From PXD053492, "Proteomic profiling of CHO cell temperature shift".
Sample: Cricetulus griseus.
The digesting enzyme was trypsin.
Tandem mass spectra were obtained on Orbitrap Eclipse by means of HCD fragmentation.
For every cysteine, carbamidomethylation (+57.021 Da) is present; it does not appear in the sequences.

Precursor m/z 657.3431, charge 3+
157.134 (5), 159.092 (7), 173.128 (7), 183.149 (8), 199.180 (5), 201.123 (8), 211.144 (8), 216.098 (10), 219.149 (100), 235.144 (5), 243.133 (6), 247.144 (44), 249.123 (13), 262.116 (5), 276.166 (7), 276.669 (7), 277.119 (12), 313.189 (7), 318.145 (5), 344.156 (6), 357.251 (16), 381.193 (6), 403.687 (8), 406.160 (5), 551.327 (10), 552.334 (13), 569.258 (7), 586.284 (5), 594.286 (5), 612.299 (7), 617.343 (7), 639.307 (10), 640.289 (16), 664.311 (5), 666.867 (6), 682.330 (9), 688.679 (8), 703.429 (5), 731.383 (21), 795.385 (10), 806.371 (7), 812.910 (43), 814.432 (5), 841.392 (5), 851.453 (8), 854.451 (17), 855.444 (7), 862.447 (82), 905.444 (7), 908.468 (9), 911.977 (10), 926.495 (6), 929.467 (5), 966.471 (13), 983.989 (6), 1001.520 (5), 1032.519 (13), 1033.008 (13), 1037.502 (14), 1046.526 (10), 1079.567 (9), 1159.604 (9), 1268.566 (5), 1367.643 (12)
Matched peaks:
int(PL-CO)	183.149
int(PL)	211.144
a2	219.149
b2	247.144
int(EF-CO)	249.123
int(EF)	277.119
y3	357.251
y11++	666.867
y12++	731.383
y13++	812.910
y14++	862.447
y15++	911.977
Proposed peptide: FVVYEVLREDEFSPLK - 0.90
Modifications: none | Calculated monoisotopic mass: 1969.0197 Da | Explained intensity: 47% | Protein match: UDP-N-acetylhexosamine pyrophosphorylase (Uap1, A0A9J7G2E2) | Taxon: Cricetulus griseus | Observed mass: 1969.007 Da | Order not fixed by the main ion series: V6-S13, P14-K16